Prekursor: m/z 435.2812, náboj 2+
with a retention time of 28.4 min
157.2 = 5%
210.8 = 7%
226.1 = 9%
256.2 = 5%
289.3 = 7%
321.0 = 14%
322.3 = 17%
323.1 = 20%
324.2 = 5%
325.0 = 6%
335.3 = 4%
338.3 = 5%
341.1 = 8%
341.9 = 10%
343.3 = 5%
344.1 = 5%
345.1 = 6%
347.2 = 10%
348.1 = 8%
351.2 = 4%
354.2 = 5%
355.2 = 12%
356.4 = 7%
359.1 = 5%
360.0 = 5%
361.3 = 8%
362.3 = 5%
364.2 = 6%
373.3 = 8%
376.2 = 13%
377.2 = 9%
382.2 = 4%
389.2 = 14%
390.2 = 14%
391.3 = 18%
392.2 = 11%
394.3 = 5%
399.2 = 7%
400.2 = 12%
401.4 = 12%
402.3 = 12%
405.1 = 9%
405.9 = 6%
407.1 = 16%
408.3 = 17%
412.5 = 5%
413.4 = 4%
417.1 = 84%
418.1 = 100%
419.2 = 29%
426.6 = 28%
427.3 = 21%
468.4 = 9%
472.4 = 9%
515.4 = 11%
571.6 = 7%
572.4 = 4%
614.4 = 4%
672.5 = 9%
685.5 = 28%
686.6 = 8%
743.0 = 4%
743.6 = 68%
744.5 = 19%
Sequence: AIAVLLNR - 90%
Chemical formula: C39H72N12O10 | Calculated mass: 868.5494 Da | Cleavages seen: 5 of 7 | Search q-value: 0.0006 | Order not shown by the fragments: A1-I2, N7-R8
Peak identities: 256.2 [b3+]; 289.3 [y2+]; 343.3 [y6++]; 355.2 [b4+]; 402.3 [y3+]; 426.6 [precursor-H2O++]; 468.4 [b5+]; 515.4 [y4+]; 614.4 [y5+]; 685.5 [y6+]; 686.6 [y6+ iso1]

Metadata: Derived from Staphylococcus aureus. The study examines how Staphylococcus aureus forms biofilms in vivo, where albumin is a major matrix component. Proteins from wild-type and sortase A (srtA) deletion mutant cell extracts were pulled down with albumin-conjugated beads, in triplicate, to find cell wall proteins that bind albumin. Conditions of this sample: genotype: wild type; treatment: albumin bait; extract: albumin pull-down. The peptides come from proteins digested with trypsin. The instrument was LTQ Orbitrap Elite, and the fragmentation method was CID. Fragment masses are of low resolution, good to about 0.5 m/z.